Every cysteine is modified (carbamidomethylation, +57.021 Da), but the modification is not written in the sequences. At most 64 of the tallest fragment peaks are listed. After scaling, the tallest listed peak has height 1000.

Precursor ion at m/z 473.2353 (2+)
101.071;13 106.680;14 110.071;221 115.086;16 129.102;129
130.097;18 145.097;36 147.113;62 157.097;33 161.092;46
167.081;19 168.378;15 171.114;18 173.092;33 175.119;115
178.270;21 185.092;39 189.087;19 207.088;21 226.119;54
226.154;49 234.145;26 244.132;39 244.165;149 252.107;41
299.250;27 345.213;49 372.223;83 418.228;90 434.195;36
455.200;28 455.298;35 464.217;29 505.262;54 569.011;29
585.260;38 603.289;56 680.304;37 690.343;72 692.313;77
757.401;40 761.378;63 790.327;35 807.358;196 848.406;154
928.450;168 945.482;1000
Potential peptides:
1. PSAGQSPSSK (99%)
Modifications: none
Chemical formula: C38H64N12O16
Calculated mass: 944.4563 Da
Mass error: -0.3 ppm
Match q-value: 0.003
Observed mass: 944.456 Da
Peak identities:
848.41	y9
129.10	y1-H2O
418.23	y4
690.34	y7
761.38	y8
147.11	y1
505.26	y5
244.13	y5-H2O^2
185.09	b2
157.10	a2
234.15	y2
167.08	b2-H2O
101.07	imm(Q)

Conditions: The proteins had been digested by trypsin. Instrument | Orbitrap Fusion Lumos.